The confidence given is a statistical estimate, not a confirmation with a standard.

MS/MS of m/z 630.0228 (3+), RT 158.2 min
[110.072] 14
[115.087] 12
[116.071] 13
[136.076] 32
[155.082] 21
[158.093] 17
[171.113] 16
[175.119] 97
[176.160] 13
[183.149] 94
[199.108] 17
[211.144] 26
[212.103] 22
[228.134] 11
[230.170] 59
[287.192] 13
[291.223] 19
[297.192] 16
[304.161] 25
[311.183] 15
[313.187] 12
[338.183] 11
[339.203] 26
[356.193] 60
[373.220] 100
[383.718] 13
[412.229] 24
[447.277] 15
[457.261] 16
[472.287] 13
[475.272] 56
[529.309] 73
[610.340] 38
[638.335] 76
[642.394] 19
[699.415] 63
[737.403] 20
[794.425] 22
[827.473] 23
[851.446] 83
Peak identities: {"175.12": "y1", "373.22": "y3", "472.29": "y4", "529.31": "y5", "642.39": "y6", "699.42": "y7", "827.47": "y8", "287.19": "b1", "475.27": "b3", "638.34": "b4", "737.40": "b5", "794.43": "b6", "851.45": "b7", "158.09": "y1-NH3", "356.19": "y3-NH3", "228.13": "y4-NH3^2", "313.19": "y6-NH3^2", "457.26": "b3-H2O", "447.28": "a3", "610.34": "a4", "155.08": "internal GP", "171.11": "internal GL", "183.15": "internal PL-CO", "199.11": "internal PT", "211.14": "internal PL", "212.10": "internal GGP", "339.20": "internal PLQ", "136.08": "immonium Y", "230.17": "intact tag"}
ID: (+229.16)-GSTYVGGPLQGLGVPTR [high]
Mods: a TMT 6/10/11-plex tag on the N-terminus
Error: +2.6 ppm
Share of listed intensity explained: 87%
Bond coverage: 13 of 16
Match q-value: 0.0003
Protein: sulfate adenylyltransferase (EMIHUDRAFT_415495, R1DAZ7)
Protein's organism: Emiliania huxleyi

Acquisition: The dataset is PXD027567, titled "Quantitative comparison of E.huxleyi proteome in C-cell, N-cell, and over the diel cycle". Sample: Emiliania huxleyi. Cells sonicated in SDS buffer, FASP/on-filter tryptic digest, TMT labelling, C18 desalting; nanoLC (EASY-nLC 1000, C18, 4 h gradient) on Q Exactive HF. Cleaved with trypsin. The instrument in this experiment was Q Exactive HF; ions were fragmented by HCD.